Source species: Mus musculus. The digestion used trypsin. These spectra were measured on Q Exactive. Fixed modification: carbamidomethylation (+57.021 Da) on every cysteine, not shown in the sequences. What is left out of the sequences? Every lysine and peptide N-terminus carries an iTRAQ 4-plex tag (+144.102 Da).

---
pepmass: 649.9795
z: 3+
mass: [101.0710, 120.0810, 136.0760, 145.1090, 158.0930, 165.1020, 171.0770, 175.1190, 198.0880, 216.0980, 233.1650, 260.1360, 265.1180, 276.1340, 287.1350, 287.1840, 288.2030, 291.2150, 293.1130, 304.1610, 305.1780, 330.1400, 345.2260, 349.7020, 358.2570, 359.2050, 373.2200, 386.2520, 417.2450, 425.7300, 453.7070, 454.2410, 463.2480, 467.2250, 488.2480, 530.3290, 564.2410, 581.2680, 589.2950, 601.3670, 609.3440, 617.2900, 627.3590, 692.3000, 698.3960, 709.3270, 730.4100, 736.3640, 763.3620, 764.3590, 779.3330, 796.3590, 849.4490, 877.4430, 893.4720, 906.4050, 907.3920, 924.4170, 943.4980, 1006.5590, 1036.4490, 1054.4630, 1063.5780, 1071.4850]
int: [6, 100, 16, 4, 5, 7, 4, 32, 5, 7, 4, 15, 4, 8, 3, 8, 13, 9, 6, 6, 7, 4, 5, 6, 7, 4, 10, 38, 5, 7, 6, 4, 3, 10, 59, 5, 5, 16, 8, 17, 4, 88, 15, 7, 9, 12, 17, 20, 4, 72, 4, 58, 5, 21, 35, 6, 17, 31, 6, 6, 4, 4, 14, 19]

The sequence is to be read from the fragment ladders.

The precursor m/z of 649.9795 at charge 3+ translates to a neutral mass of 1946.917 Da.

y ladder from the C-terminus, baseline water + proton = 19.018:
y1 175.1190: +156.1012 = R
y2 304.1610: +129.0420 = E
y3 467.2250: +163.0640 = Y
y4 581.2680: +114.0430 = N
y5 709.3270: +128.0590 = Q
y6 796.3590: +87.0320 = S
y7 924.4170: +128.0580 = Q
y8 1071.4850: +147.0680 = F
MH+ minus the last y ion: 876.44 = residues left unassigned

The b-ion series, read from the N-terminus, with a start of 1.007 (one proton):
b1 260.1360: +259.1287 = D with the terminal +144.10
b2 373.2200: +113.0840 = L/I
b3 488.2480: +115.0280 = D
b4 617.2900: +129.0420 = E
b5 764.3590: +147.0690 = F
b6 877.4430: +113.0840 = L/I

So the match is DIDEFLFQSQNYER, and its mass works out to 1946.913 Da. These steps cannot tell L from I.

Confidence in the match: almost certain
Ions assigned: imm(Q) (101.0710), imm(F) (120.0810), imm(Y) (136.0760), cleaved tag (145.1090), y1-NH3+ (158.0930), y1+ (175.1190), internal QS-H2O (198.0880), internal QS (216.0980), b1+ (260.1360), internal YE-CO (265.1180), internal FQ (276.1340), y2-NH3+ (287.1350), internal YE (293.1130), y2+ (304.1610), internal SQN (330.1400), a2+ (345.2260), b2+ (373.2200), y7-H2O++ (453.7070), y3+ (467.2250), b3+ (488.2480), y4-NH3+ (564.2410), y4+ (581.2680), a4+ (589.2950), b4+ (617.2900), y5-NH3+ (692.3000), y5+ (709.3270), a5+ (736.3640), b5+ (764.3590), y6-NH3+ (779.3330), y6+ (796.3590), a6+ (849.4490), b6+ (877.4430), y7-H2O+ (906.4050), y7-NH3+ (907.3920), y7+ (924.4170), y8-NH3+ (1054.4630), y8+ (1071.4850)